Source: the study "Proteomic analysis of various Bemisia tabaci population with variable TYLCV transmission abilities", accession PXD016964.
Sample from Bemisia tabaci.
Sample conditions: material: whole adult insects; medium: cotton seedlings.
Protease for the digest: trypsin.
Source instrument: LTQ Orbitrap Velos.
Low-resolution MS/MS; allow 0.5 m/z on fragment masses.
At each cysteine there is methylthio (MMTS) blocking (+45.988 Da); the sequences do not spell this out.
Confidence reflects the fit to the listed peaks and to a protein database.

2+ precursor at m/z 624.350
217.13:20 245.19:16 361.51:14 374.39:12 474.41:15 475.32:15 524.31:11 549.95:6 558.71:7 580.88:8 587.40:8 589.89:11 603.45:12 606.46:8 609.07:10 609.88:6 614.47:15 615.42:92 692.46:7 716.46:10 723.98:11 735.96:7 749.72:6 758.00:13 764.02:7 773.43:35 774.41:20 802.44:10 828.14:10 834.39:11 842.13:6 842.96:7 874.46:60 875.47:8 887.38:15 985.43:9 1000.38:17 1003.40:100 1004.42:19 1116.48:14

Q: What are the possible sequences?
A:
1. MLETGELLITK, probability 99%

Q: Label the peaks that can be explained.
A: 1003.40 (y9) | 615.42 (precursor-H2O^2) | 874.46 (y8) | 773.43 (y7) | 217.13 (a2) | 1004.42 (y9 M+1) | 1000.38 (b9) | 245.19 (b2) | 887.38 (b8) | 474.41 (y4) | 1116.48 (y10) | 374.39 (b3) | 716.46 (y6) | 875.47 (y8 M+1) | 587.40 (y5) | 558.71 (y10^2) | 549.95 (y10-H2O^2)

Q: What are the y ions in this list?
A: y4, y5, y6, y7, y8, y9 and y10.

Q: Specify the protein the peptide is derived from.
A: Ig-like domain-containing protein (BEMITA_LOCUS2981, A0A9P0EZN3), residues 229 to 239.